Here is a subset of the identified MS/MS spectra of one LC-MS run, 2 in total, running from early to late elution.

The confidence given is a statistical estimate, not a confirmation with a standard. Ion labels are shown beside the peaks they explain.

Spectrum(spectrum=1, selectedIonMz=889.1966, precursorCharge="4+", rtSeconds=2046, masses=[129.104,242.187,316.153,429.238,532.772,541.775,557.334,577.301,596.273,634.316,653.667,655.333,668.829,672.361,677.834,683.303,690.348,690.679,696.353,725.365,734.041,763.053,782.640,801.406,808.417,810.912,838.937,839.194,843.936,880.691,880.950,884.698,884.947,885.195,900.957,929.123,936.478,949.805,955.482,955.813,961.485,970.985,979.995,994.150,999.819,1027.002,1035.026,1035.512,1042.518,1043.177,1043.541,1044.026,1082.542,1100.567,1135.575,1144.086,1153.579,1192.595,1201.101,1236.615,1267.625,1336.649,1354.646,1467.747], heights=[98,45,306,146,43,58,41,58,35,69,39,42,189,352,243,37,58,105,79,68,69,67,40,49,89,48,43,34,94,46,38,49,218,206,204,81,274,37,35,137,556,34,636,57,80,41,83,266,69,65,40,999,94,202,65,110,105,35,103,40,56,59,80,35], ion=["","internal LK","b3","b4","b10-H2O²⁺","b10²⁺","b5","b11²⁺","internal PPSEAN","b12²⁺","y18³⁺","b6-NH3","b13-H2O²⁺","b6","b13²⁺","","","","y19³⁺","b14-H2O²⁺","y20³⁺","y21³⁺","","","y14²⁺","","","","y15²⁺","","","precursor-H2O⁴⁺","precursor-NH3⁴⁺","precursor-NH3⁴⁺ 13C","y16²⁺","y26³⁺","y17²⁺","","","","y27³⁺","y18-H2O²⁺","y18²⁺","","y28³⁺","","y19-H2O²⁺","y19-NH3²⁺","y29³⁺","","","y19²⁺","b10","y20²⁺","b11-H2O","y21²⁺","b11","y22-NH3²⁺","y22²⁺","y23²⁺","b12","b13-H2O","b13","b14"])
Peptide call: SDILKDPPSEANSIQSANATTKTSETNHTSRPR
Confidence: 0.90
Calculated mass: 3552.7404 Da; Error: +4.7 ppm; Bond coverage: 15 of 32; Source protein: RING1 and YY1-binding protein (RYBP, Q8N488); Protein's organism: Homo sapiens

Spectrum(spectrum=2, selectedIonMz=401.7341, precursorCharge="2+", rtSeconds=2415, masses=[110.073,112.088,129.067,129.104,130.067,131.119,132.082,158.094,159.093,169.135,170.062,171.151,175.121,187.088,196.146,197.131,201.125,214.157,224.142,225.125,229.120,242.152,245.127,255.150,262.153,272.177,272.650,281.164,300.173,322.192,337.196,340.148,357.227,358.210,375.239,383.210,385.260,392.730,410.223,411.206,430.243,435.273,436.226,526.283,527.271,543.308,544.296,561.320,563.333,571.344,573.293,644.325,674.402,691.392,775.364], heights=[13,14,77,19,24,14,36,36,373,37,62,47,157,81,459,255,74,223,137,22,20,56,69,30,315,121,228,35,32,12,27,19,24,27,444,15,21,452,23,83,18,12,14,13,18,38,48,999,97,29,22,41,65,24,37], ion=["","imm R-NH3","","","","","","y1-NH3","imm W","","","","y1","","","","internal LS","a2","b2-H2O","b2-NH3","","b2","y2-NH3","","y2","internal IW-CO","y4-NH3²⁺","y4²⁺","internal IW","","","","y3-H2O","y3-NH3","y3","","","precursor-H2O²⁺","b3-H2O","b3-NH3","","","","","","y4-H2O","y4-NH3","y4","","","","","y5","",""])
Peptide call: QIWLSR
Confidence: 0.98
Calculated mass: 801.4497 Da; Error: +4.9 ppm; Bond coverage: 5 of 5

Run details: Biological source: Homo sapiens. Protease: trypsin. The technique used to fragment the peptides was HCD.